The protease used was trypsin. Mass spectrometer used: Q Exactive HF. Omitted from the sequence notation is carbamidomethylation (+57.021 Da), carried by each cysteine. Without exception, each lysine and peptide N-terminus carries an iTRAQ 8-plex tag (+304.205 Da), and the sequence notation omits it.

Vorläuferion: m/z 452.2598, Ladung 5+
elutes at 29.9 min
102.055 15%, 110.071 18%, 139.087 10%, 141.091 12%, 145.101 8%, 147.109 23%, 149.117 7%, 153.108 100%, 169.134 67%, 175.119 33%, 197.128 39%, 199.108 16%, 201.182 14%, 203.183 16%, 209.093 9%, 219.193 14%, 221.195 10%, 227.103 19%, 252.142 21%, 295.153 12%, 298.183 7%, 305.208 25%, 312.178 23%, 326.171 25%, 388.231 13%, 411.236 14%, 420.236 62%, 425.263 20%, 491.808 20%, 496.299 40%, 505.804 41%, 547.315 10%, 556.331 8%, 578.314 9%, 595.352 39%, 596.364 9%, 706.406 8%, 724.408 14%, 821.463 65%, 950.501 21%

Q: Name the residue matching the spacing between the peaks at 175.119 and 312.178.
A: That is a gap of 137.059, so it matches histidine (H) (residue mass 137.059).

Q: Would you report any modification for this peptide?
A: No.

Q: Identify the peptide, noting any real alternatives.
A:
1. DTGKTPVEPEVAIHR (99%)

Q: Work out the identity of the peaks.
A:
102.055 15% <Imm-E>, 110.071 18% <Imm-H>, 139.087 10% <unassigned>, 141.091 12% <unassigned>, 145.101 8% <unassigned>, 147.109 23% <unassigned>, 149.117 7% <unassigned>, 153.108 100% <unassigned>, 169.134 67% <internal-PV-28>, 175.119 33% <y1>, 197.128 39% <internal-PV>, 199.108 16% <internal-TP>, 201.182 14% <unassigned>, 203.183 16% <unassigned>, 209.093 9% <internal-EP-18>, 219.193 14% <unassigned>, 221.195 10% <unassigned>, 227.103 19% <internal-EP>, 252.142 21% <unassigned>, 295.153 12% <y2-17>, 298.183 7% <y5^2+>, 305.208 25% <unassigned>, 312.178 23% <y2>, 326.171 25% <internal-PVE>, 388.231 13% <unassigned>, 411.236 14% <y7^2+>, 420.236 62% <b1>, 425.263 20% <y3>, 491.808 20% <unassigned>, 496.299 40% <y4>, 505.804 41% <b4^2+>, 547.315 10% <unassigned>, 556.331 8% <b5^2+>, 578.314 9% <b3>, 595.352 39% <unassigned>, 596.364 9% <unassigned>, 706.406 8% <y6-18>, 724.408 14% <y6>, 821.463 65% <y7>, 950.501 21% <y8>

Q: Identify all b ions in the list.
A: b1, b3, b4 and b5.

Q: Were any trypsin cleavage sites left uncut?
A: 1 altogether: after K4.

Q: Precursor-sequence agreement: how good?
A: The theoretical m/z is 452.2610, which gives an error of -2.7 ppm.